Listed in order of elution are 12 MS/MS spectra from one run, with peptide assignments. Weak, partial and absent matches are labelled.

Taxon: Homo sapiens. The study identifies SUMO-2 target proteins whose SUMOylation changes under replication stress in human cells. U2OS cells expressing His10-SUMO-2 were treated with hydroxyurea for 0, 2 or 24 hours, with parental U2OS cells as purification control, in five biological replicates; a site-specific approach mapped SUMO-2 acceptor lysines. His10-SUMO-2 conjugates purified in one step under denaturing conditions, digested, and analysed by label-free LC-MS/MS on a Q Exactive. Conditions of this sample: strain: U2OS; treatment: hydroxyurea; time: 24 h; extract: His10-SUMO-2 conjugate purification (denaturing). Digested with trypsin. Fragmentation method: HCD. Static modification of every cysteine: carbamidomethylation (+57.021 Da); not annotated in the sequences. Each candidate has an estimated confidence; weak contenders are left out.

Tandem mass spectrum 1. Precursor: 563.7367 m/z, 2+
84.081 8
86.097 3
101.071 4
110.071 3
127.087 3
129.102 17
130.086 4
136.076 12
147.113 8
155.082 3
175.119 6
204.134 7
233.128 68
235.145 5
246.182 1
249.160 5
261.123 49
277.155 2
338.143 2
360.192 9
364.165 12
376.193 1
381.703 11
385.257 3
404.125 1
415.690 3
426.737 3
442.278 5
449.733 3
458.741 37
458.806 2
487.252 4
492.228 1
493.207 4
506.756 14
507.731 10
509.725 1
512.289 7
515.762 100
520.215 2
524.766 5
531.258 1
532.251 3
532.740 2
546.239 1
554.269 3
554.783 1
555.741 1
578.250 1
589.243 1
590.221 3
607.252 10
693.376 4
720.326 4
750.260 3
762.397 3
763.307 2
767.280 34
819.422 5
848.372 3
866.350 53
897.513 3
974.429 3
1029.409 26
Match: no confident match
Measured neutral mass: 1125.459 Da

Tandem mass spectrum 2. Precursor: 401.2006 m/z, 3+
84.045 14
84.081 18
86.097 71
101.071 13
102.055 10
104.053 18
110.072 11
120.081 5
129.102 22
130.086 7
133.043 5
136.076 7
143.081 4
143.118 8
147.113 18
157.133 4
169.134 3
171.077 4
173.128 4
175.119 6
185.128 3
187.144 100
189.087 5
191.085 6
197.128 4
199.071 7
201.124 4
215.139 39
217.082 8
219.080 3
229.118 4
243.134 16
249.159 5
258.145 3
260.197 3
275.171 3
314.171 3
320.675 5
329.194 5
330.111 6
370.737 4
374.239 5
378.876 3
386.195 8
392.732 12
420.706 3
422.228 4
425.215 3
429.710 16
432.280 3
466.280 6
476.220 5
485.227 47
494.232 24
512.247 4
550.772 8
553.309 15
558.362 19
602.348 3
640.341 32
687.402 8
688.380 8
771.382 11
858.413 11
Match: TLESMSSYRK
Conf.: very strong, 99%
Precursor mass error: -0.7 ppm; Measured neutral mass: 1200.580 Da
Interpreted peaks: 147.113 is y(1) +K | 466.280 is y(3) +YR | 553.309 is y(4) +S | 640.341 is y(5) +S | 320.675 is y(5)^2 | 771.382 is y(6) +M | 386.195 is y(6)^2 | 858.413 is y(7) +S | 429.710 is y(7)^2 | 494.232 is y(8)^2 +E | 550.772 is y(9)^2 +L | 215.139 is b(2) +TL | 129.102 is y(1)-18 | 130.086 is y(1)-17 | 420.706 is y(7)-18^2 | 485.227 is y(8)-18^2 | 197.128 is b(2)-18 | 187.144 is a(2) | 189.087 is internal ES-28 | 191.085 is internal SM-28 | 199.071 is internal ES-18 | 217.082 is internal ES | 219.080 is internal SM | 243.134 is internal LE | 84.045 is Imm-E-18 | 84.081 is Imm-K-17 | 86.097 is Imm-L/I | 102.055 is Imm-E | 104.053 is Imm-M | 136.076 is Imm-Y

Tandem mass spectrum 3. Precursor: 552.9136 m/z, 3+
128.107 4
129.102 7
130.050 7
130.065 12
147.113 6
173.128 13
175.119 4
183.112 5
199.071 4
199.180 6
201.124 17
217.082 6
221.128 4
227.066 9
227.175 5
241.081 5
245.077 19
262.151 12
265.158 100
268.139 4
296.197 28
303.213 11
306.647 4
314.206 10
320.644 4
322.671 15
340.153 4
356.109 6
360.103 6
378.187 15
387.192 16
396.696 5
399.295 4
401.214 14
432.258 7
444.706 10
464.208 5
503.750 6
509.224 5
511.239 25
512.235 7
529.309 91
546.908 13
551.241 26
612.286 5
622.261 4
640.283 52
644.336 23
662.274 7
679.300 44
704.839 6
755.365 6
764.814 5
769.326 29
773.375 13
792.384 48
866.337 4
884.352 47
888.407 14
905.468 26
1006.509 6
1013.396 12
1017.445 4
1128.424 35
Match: (-17.03)-QRGWEEDEDPERK
Conf.: very strong, 99%
Precursor mass error: +0.8 ppm; Measured neutral mass: 1655.719 Da
Interpreted peaks: 147.113 is y(1) +K | 303.213 is y(2) +R | 432.258 is y(3) +E | 529.309 is y(4) +P | 265.158 is y(4)^2 | 644.336 is y(5) +D | 322.671 is y(5)^2 | 773.375 is y(6) +E | 387.192 is y(6)^2 | 888.407 is y(7) +D | 444.706 is y(7)^2 | 1017.445 is y(8) +E | 509.224 is y(8)^2 | 268.139 is b(2) +(-17.03)-QR | 511.239 is b(4) +GW | 640.283 is b(5) +E | 320.644 is b(5)^2 | 769.326 is b(6) +E | 884.352 is b(7) +D | 1013.396 is b(8) +E | 1128.424 is b(9) +D | 129.102 is y(1)-18 | 755.365 is y(6)-18 | 378.187 is y(6)-18^2 | 866.337 is b(7)-18 | 612.286 is a(5) | 546.908 is parent-18^3 | 217.082 is internal ED-28 | 227.066 is internal ED-18 | 245.077 is internal ED | 360.103 is internal DED

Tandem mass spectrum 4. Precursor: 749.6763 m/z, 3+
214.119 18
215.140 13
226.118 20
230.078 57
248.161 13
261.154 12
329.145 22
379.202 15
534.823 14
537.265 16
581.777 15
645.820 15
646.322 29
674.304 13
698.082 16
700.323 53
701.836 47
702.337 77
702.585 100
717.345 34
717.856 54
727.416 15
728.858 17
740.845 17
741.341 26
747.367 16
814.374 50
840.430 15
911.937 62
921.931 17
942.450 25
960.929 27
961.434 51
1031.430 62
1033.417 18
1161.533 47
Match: VNKPFVCQNQGCNYSAMTK picked at isotope +1
Conf.: strong, 85%
Measured neutral mass: 2246.007 Da (M+1 peak)
Interpreted peaks: 248.161 is y(2) +TK | 379.202 is y(3) +M | 537.265 is y(5) +SA | 700.323 is y(6) +Y | 814.374 is y(7) +N | 1031.430 is y(9) +GC | 214.119 is b(2) +VN

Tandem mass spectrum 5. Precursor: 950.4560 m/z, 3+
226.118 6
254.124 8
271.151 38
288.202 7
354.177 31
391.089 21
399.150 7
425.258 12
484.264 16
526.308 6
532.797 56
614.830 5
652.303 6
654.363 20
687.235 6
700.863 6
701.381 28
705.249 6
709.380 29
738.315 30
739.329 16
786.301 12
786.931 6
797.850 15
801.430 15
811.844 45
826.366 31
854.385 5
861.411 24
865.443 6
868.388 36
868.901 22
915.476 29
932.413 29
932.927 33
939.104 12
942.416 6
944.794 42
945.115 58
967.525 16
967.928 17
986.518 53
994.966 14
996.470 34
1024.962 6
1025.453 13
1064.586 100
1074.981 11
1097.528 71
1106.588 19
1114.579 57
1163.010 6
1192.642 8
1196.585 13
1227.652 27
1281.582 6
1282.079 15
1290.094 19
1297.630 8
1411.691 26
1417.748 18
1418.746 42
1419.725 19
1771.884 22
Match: NRPPHVCPECGGNFLQANFQTHLR
Conf.: very strong, 99%
Precursor mass error: +2.2 ppm; Measured neutral mass: 2848.346 Da
Interpreted peaks: 288.202 is y(2) +LR | 425.258 is y(3) +H | 526.308 is y(4) +T | 654.363 is y(5) +Q | 801.430 is y(6) +F | 915.476 is y(7) +N | 986.518 is y(8) +A | 1114.579 is y(9) +Q | 1227.652 is y(10) +L | 994.966 is y(17)^2 | 1074.981 is y(18)^2 +C | 1290.094 is y(22)^2 | 271.151 is b(2) +NR | 701.381 is b(6) | 861.411 is b(7) +C | 738.315 is b(13)^2 | 811.844 is b(14)^2 +F | 868.388 is b(15)^2 +L | 932.413 is b(16)^2 +Q | 967.928 is b(17)^2 +A | 1024.962 is b(18)^2 +N | 1281.582 is b(22)^2 | 1097.528 is y(9)-17 | 254.124 is b(2)-17 | 1282.079 is b(22)^2+i

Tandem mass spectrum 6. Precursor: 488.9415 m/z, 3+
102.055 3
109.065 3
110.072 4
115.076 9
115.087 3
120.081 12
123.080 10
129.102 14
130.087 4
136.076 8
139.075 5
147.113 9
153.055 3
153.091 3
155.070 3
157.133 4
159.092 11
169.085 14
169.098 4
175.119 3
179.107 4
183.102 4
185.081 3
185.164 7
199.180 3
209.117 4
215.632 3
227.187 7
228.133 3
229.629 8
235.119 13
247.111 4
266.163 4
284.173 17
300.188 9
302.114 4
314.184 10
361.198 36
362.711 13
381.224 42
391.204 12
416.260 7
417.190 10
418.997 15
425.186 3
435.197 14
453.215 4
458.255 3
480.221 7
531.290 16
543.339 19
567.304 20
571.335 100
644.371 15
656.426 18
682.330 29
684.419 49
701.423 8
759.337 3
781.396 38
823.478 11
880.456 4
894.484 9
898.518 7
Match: RFGPLIVDWPHK
Conf.: very strong, 99%
Precursor mass error: -0.7 ppm; Measured neutral mass: 1463.803 Da
Interpreted peaks: 147.113 is y(1) +K | 284.173 is y(2) +H | 381.224 is y(3) +P | 567.304 is y(4) +W | 682.330 is y(5) +D | 781.396 is y(6) +V | 391.204 is y(6)^2 | 894.484 is y(7) +I | 361.198 is b(3) +RFG | 458.255 is b(4) +P | 229.629 is b(4)^2 | 571.335 is b(5) +L | 684.419 is b(6) +I | 898.518 is b(8) +VD | 129.102 is y(1)-18 | 130.087 is y(1)-17 | 266.163 is y(2)-18 | 543.339 is a(5) | 656.426 is a(6) | 235.119 is internal PH | 302.114 is internal DW | 110.072 is Imm-H | 120.081 is Imm-F | 159.092 is Imm-W

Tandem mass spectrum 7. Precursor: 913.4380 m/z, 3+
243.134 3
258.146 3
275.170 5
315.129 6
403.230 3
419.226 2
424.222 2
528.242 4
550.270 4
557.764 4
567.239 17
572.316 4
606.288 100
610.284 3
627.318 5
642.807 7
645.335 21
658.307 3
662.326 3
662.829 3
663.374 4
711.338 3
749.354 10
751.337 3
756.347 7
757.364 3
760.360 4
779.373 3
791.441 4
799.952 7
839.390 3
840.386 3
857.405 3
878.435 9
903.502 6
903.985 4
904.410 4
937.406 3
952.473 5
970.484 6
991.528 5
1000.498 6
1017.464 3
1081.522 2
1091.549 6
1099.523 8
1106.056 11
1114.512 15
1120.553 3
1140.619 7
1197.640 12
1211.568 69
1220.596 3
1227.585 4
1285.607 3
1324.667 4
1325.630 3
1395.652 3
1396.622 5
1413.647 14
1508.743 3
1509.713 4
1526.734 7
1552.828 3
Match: VGANGEVETLEQGELPPQEDPSWQK picked at isotope +1
Conf.: strong, 90%
Measured neutral mass: 2737.292 Da (M+1 peak)
Interpreted peaks: 275.170 is y(2) +QK | 645.335 is y(5) +PSW | 760.360 is y(6) +D | 1017.464 is y(8) +QE | 1114.512 is y(9) +P | 557.764 is y(9)^2 | 1211.568 is y(10) +P | 606.288 is y(10)^2 | 1324.667 is y(11) +L | 662.829 is y(11)^2 | 528.242 is b(6) | 627.318 is b(7) +V | 756.347 is b(8) +E | 857.405 is b(9) +T | 970.484 is b(10) +L | 1099.523 is b(11) +E | 1227.585 is b(12) +Q | 1413.647 is b(14) +GE | 1526.734 is b(15) +L | 258.146 is y(2)-17 | 610.284 is b(7)-17 | 839.390 is b(9)-18 | 952.473 is b(10)-18 | 1081.522 is b(11)-18 | 1395.652 is b(14)-18 | 1396.622 is b(14)-17 | 1509.713 is b(15)-17 | 243.134 is internal LE | 315.129 is internal EQG | 567.239 is internal PPQED

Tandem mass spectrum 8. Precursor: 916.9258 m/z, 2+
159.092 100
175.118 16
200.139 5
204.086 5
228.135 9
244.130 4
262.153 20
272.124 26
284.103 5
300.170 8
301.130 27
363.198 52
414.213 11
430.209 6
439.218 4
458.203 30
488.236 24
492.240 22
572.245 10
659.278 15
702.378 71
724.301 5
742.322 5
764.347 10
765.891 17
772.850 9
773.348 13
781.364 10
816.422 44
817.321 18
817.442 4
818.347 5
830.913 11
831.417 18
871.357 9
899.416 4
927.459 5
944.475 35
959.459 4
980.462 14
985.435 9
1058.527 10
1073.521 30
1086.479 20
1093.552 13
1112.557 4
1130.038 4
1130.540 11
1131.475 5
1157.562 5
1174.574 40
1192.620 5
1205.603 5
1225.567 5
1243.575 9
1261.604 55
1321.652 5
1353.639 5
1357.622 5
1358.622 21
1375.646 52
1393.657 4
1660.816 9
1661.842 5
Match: (+43.01)-DIWNSTEQNPLETSR
Conf.: very strong, 99%
Precursor mass error: +1.8 ppm; Measured neutral mass: 1831.837 Da
Interpreted peaks: 175.118 is y(1) +R | 262.153 is y(2) +S | 363.198 is y(3) +T | 492.240 is y(4) +E | 702.378 is y(6) +PL | 816.422 is y(7) +N | 944.475 is y(8) +Q | 1073.521 is y(9) +E | 1174.574 is y(10) +T | 1261.604 is y(11) +S | 1375.646 is y(12) +N | 781.364 is y(13)^2 +W | 272.124 is b(2) +(+43.01)-DI | 458.203 is b(3) +W | 572.245 is b(4) +N | 659.278 is b(5) +S | 1131.475 is b(9) | 927.459 is y(8)-17 | 1243.575 is y(11)-18 | 1357.622 is y(12)-18 | 1358.622 is y(12)-17 | 772.850 is y(13)-17^2 | 742.322 is b(6)-18 | 871.357 is b(7)-18 | 244.130 is a(2) | 430.209 is a(3) | 300.170 is internal IW | 301.130 is internal WN | 414.213 is internal IWN | 159.092 is Imm-W | 773.348 is y(13)-17^2+i

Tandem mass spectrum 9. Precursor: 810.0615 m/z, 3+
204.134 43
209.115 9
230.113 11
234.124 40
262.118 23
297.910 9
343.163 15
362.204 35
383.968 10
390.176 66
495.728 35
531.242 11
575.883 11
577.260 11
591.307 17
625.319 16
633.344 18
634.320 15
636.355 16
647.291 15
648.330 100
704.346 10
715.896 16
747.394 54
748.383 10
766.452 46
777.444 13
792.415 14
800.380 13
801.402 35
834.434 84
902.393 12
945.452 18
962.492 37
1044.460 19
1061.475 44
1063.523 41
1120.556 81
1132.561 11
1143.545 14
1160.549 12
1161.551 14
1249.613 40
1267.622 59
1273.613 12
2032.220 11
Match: NFQWANTGAAVFGTQSVGTQSAGK picked at isotope +1
Conf.: strong, 90%
Measured neutral mass: 2427.163 Da (M+1 peak)
Interpreted peaks: 204.134 is y(2) +GK | 362.204 is y(4) +SA | 591.307 is y(6) +TQ | 648.330 is y(7) +G | 747.394 is y(8) +V | 834.434 is y(9) +S | 962.492 is y(10) +Q | 1063.523 is y(11) +T | 1120.556 is y(12) +G | 1267.622 is y(13) +F | 634.320 is y(13)^2 | 262.118 is b(2) +NF | 390.176 is b(3) +Q | 647.291 is b(5) +WA | 1061.475 is b(10) | 1160.549 is b(11) +V | 945.452 is y(10)-17 | 1249.613 is y(13)-18 | 625.319 is y(13)-18^2 | 1044.460 is b(10)-17 | 234.124 is a(2) | 230.113 is internal TQ | 1161.551 is b(11)+i

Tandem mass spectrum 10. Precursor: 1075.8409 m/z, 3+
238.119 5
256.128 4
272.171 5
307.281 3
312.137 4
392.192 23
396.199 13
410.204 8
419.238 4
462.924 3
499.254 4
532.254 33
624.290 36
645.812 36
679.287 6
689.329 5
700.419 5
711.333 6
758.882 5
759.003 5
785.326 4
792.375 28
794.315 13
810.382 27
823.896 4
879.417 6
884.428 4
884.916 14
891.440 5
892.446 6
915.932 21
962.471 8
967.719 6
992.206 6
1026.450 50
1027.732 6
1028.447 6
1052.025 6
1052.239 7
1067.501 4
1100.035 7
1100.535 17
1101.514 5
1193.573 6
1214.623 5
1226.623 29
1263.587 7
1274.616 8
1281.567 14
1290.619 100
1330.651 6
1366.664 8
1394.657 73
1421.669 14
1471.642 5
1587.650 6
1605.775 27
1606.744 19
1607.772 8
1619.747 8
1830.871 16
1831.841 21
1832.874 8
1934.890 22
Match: QRQPMPASMPGTLPNPTMPGSSAVLM(+15.99)PMER
Conf.: strong, 90%
Precursor mass error: -8.2 ppm; Measured neutral mass: 3224.501 Da
Interpreted peaks: 532.254 is y(4) | 679.287 is y(5) +M(+15.99) | 792.375 is y(6) +L | 891.440 is y(7) +V | 962.471 is y(8) +A | 1193.573 is y(11) +GSS | 1290.619 is y(12) +P | 645.812 is y(12)^2 | 1421.669 is y(13) +M | 711.333 is y(13)^2 | 1619.747 is y(15) +PT | 810.382 is y(15)^2 | 915.932 is y(17)^2 +PN | 1100.035 is y(21)^2 | 1226.623 is y(12)-64 | 396.199 is b(3)-17 | 624.290 is b(5)-17 | 879.417 is b(8)-17 | 238.119 is internal PAS-18 | 256.128 is internal PAS | 410.204 is internal PNPT | 499.254 is internal PGSSAV | 1100.535 is y(21)^2+i

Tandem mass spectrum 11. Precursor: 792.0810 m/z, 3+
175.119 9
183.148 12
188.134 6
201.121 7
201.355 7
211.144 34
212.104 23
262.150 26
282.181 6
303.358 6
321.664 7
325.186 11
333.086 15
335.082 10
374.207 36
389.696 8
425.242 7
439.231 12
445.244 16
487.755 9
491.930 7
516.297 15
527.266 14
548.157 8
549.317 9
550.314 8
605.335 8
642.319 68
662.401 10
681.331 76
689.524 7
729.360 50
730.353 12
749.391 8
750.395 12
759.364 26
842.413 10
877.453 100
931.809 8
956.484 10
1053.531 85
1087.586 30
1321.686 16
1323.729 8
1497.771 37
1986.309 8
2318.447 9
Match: (+43.01)-VLHSSNPVPLYAPNLSPPADSR
Conf.: very strong, 99%
Precursor mass error: +5.7 ppm; Measured neutral mass: 2373.221 Da
Interpreted peaks: 175.119 is y(1) +R | 262.150 is y(2) +S | 642.319 is y(6) | 321.664 is y(6)^2 | 729.360 is y(7) +S | 956.484 is y(9) +NL | 1053.531 is y(10) +P | 527.266 is y(10)^2 | 1497.771 is y(14) | 749.391 is y(14)^2 | 681.331 is b(6) | 389.696 is b(7)^2 +P | 877.453 is b(8) +V | 439.231 is b(8)^2 | 487.755 is b(9)^2 +P | 1087.586 is b(10) +L | 1321.686 is b(12) +YA | 183.148 is internal PL-28 | 201.121 is internal LS | 211.144 is internal PL | 212.104 is internal NP | 325.186 is internal PNL | 374.207 is internal PLY | 445.244 is internal PLYA

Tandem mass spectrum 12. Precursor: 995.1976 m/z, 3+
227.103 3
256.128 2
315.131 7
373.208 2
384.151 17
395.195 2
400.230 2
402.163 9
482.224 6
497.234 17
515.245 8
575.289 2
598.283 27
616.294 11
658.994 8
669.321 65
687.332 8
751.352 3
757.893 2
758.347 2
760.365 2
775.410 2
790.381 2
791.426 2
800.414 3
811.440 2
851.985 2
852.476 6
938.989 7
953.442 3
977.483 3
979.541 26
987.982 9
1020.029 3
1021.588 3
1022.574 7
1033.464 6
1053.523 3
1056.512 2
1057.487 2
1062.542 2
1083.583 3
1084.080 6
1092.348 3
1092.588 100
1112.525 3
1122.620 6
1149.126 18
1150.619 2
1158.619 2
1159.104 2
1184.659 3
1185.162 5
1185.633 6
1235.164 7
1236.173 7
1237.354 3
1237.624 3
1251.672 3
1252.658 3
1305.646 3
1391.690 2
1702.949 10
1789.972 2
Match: (+43.01)-AAESLTAIPEPASPQLLETPIHASQIQK
Conf.: strong, 90%
Precursor mass error: +1.6 ppm; Measured neutral mass: 2982.571 Da
Interpreted peaks: 811.440 is y(7) | 1021.588 is y(9) +PI | 1122.620 is y(10) +T | 1251.672 is y(11) +E | 1702.949 is y(15) | 851.985 is y(15)^2 | 1789.972 is y(16) +S | 979.541 is y(18)^2 +PA | 1092.588 is y(20)^2 +PE | 1149.126 is y(21)^2 +I | 1184.659 is y(22)^2 +A | 1235.164 is y(23)^2 +T | 315.131 is b(3) +(+43.01)-AAE | 402.163 is b(4) +S | 515.245 is b(5) +L | 616.294 is b(6) +T | 687.332 is b(7) +A | 800.414 is b(8) +I | 1083.583 is y(20)-18^2 | 1084.080 is y(20)-17^2 | 384.151 is b(4)-18 | 497.234 is b(5)-18 | 598.283 is b(6)-18 | 669.321 is b(7)-18 | 227.103 is internal PE | 256.128 is internal PAS | 373.208 is internal SLTA | 395.195 is internal PEPA | 482.224 is internal PEPAS | 1185.162 is y(22)^2+i